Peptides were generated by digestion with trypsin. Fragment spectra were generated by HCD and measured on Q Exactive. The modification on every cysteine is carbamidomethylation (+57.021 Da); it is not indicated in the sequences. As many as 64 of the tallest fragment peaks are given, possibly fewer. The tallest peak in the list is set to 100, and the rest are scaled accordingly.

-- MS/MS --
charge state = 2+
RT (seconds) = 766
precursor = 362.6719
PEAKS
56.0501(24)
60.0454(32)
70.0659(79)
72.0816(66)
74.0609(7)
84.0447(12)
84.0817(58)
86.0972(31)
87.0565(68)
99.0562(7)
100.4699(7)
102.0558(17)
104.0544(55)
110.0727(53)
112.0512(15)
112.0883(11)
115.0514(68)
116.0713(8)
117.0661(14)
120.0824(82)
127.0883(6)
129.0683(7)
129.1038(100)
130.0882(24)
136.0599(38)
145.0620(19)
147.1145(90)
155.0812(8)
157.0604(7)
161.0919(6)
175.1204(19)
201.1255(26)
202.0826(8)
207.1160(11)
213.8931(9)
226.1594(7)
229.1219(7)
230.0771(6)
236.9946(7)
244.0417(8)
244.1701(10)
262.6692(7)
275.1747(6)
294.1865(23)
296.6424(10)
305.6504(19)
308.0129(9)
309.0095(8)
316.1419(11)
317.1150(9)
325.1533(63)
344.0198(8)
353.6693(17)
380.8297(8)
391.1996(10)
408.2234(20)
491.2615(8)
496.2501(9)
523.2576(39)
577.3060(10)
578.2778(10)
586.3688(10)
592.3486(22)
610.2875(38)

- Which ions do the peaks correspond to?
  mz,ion
60.0454,S immonium
84.0817,K-NH3 immonium
87.0565,a2
115.0514,b2
120.0824,F immonium
129.1038,y1-H2O
130.0882,y1-NH3
147.1145,y1
202.0826,b3
294.1865,y2
296.6424,y5-H2O(2+)
305.6504,y5(2+)
317.1150,b4
325.1533,y6-H2O(2+)
353.6693,precursor-H2O(2+)
391.1996,y3-NH3
408.2234,y3
523.2576,y4
610.2875,y5

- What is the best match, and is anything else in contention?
  GGSDNFK, 95%

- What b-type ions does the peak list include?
  b2, b3 and b4.

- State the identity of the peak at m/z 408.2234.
  Peak m/z 408.2234 -> y3: the last 3 residues (NFK), charge 1+.